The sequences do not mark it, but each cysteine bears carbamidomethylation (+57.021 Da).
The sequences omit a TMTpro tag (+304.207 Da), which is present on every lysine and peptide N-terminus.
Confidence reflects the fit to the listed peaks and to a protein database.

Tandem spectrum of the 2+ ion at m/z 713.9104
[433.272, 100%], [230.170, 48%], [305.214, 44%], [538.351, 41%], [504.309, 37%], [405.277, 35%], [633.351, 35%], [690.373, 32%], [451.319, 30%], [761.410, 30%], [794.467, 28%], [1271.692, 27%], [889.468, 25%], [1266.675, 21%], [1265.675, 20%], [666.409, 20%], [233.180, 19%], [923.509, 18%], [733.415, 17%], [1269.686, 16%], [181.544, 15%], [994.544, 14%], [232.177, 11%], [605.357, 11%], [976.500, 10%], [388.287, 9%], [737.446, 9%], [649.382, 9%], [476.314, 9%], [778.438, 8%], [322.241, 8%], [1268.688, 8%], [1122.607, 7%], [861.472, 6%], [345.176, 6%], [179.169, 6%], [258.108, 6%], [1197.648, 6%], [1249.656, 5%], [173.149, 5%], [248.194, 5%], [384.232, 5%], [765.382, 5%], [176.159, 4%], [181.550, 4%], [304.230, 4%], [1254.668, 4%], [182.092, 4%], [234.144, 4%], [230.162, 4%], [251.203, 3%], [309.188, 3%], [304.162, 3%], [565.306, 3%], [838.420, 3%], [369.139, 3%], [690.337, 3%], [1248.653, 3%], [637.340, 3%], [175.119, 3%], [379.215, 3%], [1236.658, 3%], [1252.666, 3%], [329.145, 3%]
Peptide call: QAEGAQSK 0.99
PTMs: only the fixed ones; Chemical formula: C48[13C]14H105N13[15N]4O20; Mass error: -0.7 ppm; Intensity explained: 63%; Bonds covered: 7 of 7; Observed mass: 1425.806 Da; Order not fixed by the main ion series: none
Annotated peaks: {"258.108": "internal-AEG", "305.214": "whole tag", "329.145": "internal-AEGA", "405.277": "a1", "433.272": "b1", "451.319": "y1", "476.314": "a2", "504.309": "b2", "538.351": "y2", "605.357": "a3", "633.351": "b3", "649.382": "y3-NH3", "666.409": "y3", "690.373": "b4", "733.415": "a5", "737.446": "y4", "761.410": "b5", "794.467": "y5", "861.472": "a6", "889.468": "b6", "923.509": "y6", "976.500": "b7", "994.544": "y7"}

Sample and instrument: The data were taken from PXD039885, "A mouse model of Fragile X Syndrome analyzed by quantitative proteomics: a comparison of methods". The sample was taken from Mus musculus. Enzyme used for proteolysis: trypsin. The spectra come from Orbitrap Eclipse, and fragmentation was by HCD.